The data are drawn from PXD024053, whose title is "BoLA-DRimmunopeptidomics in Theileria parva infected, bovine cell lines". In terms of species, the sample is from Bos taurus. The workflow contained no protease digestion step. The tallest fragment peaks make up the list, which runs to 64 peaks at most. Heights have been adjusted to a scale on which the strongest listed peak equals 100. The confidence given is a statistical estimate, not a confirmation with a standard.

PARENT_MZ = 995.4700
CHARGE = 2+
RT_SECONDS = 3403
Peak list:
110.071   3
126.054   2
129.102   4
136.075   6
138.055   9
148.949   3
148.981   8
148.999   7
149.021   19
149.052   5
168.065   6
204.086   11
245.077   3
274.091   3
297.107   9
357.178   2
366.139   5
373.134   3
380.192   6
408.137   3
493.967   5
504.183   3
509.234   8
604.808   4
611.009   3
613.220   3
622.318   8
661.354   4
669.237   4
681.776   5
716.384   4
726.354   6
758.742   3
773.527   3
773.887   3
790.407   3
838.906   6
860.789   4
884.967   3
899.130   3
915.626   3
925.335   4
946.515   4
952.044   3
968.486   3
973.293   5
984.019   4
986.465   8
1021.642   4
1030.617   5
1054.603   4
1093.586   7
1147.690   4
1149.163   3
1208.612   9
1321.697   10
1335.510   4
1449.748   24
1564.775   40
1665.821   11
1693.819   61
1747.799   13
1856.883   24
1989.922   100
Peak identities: {"297.107": "y2 +YD", "669.237": "y5 +QDE", "1747.799": "y14", "380.192": "b3 +IEH", "509.234": "b4 +E", "622.318": "b5 +I", "1093.586": "b9", "1208.612": "b10 +D", "604.808": "b10++", "1321.697": "b11 +L", "661.354": "b11++", "1449.748": "b12 +Q", "1564.775": "b13 +D", "1693.819": "b14 +E", "1856.883": "b15 +Y", "408.137": "y3-H2O", "773.887": "b13-H2O++", "838.906": "b14-NH3++", "1665.821": "a14", "986.465": "prec-H2O++", "1989.922": "prec", "245.077": "internal ED", "357.178": "internal DLQ", "373.134": "internal QDE", "110.071": "Imm-H", "136.075": "Imm-Y"}
Peptide matches:
- IEHEIKTLEDLQDEYD, near certain
Modified residues: none
Theoretical neutral mass: 1988.9215 Da
Precursor error: +2.0 ppm
Explained intensity: 68%
Observed mass: 1988.925 Da
Residues the ladder does not order: I1-E2, K6-E9